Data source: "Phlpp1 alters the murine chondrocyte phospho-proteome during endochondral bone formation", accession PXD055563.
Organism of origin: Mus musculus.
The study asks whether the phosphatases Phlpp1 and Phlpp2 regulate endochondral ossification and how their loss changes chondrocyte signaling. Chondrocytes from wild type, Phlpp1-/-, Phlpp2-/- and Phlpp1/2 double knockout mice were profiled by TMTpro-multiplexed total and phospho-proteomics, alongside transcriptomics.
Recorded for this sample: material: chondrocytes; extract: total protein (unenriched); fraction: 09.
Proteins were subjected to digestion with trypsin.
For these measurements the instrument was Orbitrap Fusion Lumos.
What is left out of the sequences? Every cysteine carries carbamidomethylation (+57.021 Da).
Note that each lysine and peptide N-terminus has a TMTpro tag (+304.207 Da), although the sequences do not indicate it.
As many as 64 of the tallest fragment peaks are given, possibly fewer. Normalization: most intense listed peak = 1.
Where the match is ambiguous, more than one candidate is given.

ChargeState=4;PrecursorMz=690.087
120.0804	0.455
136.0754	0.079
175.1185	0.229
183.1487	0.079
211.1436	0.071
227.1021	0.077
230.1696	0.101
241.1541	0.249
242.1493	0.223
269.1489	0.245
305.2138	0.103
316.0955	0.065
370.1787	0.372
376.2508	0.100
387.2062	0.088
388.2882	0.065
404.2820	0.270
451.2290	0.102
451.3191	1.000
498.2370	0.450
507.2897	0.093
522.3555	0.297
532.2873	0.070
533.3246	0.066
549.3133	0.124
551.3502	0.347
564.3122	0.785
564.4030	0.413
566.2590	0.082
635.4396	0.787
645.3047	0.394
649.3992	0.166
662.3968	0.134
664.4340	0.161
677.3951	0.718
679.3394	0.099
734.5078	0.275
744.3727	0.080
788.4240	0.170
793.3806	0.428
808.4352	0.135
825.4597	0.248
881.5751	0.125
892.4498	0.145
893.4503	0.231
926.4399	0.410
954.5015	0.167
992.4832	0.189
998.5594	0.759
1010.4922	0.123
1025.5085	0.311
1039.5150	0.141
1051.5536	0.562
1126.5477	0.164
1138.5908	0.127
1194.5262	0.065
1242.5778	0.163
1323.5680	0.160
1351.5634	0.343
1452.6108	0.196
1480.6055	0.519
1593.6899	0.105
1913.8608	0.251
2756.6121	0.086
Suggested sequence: VFIMDNCEELIPEYLNFIR with a calcium ion in place of two protons (+37.947 Da); the site is not settled, probable
Protein match: Heat shock protein HSP 90-alpha (Hsp90aa1, P07901) | Location: 369-387 | Taxon: Mus musculus | Measured neutral mass: 2756.319 Da
Peak annotations: 120.08 [F immonium], 136.08 [Y immonium], 175.12 [y1], 305.21 [intact tag], 404.28 [b1], 532.29 [y4-NH3], 549.31 [y4], 551.35 [b2], 662.40 [y5], 664.43 [b3], 808.44 [y6-NH3], 825.46 [y6], 954.50 [y7], 1051.55 [y8], 1323.57 [a8], 1351.56 [b8], 1452.61 [a9], 1480.61 [b9], 1593.69 [b10]